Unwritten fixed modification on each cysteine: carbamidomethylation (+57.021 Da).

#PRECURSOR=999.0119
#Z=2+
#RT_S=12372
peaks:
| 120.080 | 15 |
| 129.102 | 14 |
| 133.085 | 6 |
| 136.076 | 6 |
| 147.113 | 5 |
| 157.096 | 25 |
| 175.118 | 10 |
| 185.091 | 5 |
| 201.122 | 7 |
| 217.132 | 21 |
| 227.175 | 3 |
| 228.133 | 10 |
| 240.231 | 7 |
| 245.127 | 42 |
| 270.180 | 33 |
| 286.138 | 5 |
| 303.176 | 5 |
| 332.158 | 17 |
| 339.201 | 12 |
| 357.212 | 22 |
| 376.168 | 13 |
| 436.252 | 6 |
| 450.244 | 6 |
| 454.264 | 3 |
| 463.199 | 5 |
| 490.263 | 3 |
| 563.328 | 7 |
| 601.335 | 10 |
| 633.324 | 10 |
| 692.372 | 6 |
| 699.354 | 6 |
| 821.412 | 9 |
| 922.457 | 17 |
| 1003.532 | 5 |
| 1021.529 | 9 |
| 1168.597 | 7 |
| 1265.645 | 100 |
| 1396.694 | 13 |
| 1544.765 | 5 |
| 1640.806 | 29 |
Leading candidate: [+43.0058]-LLSPFMPFVTEELFQR (99%)
Formula: C94H141N21O25S; Calculated monoisotopic mass: 1996.0128 Da; Precursor error: -1.8 ppm; Share of listed intensity explained: 89%; Source protein: Valine--tRNA ligase (VARS1, P26640); Position in protein: 1059-1074; Taxon: Homo sapiens; Residues whose order the peaks leave open: none
Peak assignments: {"120.080": "immonium F", "129.102": "a1", "157.096": "b1", "175.118": "y1", "185.091": "int(SP)", "201.122": "int(LS)", "217.132": "int(PF-CO)", "245.127": "int(PF)", "270.180": "b2", "303.176": "y2", "332.158": "int(SPF)", "339.201": "b3-H2O", "357.212": "b3", "376.168": "int(PFM)", "436.252": "b4-H2O", "450.244": "y3", "454.264": "b4", "463.199": "int(SPFM)", "563.328": "y4", "601.335": "b5", "633.324": "y10^2", "692.372": "y5", "821.412": "y6", "922.457": "y7", "1021.529": "y8", "1168.597": "y9", "1265.645": "y10", "1396.694": "y11", "1640.806": "y13"}

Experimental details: The specimen is from Homo sapiens. Conditions of this sample: run type: fraction series; strain: HEK293; material: cells; dose: 1 mg peptide; fraction: 01. Protease for the digest: trypsin. Fragmentation | HCD.